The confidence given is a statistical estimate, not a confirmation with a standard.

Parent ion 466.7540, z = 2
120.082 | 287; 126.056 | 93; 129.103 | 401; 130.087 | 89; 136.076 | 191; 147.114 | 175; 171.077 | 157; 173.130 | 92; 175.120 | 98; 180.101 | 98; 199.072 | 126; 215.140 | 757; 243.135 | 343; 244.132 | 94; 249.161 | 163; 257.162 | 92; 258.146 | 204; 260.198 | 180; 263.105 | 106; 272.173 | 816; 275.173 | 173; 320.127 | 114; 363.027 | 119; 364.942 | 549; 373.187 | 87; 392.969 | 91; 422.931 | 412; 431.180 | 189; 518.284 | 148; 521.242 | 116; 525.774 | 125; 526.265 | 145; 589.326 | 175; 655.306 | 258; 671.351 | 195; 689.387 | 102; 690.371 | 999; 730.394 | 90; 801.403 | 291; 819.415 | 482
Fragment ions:
y1	147.114
y2	260.198
y4	518.284
y5	589.326
y6	690.371
y7	819.415
b2	243.135
y1-H2O	129.103
y1-NH3	130.087
y7-H2O	801.403
a2	215.140
ETAQ[Deamidated] internal	431.180
What it could be: {"IETAQ[Deamidated]ELK": "99%"}
PTMs: deamidation on Q5 | Calculated monoisotopic mass: 931.4862 Da | Cleavages seen: 6 of 7 | Protein: Nucleoporin p58/p45 (NUP58, Q9BVL2) | Position in protein: 313-320 | Neutral mass: 931.493 Da | Stretches of unproven order: Q5-E6

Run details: Sample source (organism): Homo sapiens. Peptides were produced with trypsin as the protease. Fragmented by HCD.